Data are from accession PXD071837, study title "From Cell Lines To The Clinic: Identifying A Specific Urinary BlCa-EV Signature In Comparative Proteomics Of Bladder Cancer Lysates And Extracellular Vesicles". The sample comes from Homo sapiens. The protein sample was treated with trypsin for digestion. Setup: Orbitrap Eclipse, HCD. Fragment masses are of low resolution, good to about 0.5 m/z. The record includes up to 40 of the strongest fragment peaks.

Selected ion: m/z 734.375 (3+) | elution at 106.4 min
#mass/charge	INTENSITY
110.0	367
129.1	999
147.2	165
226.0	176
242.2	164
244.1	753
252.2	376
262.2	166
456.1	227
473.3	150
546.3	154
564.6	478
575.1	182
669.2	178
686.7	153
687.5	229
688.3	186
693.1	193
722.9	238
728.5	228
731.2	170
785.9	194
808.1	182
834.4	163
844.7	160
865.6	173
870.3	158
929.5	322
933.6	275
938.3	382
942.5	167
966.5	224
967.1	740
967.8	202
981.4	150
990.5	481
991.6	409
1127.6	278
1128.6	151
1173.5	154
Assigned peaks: 147.2 [y1], 244.1 [y2], 473.3 [y4], 933.6 [y8], 990.5 [y9], 1127.6 [y10], 564.6 [y10^2+], 808.1 [y14^2+], 938.3 [y16^2+], 966.5 [y17^2+], 687.5 [y18^3+], 456.1 [b4], 129.1 [y1-H2O], 226.0 [y2-H2O], 252.2 [b2-H2O], 669.2 [b12-H2O^2+], 242.2 [a2], 728.5 [precursor-H2O^3+], 110.0 [H immonium], 1128.6 [y10 isotope]
Interpretation: (fo)-LKGEMMDLQHGSLFLQTPK, 0.75 or something unlisted, 0.25
Neutral mass: 2200.103 Da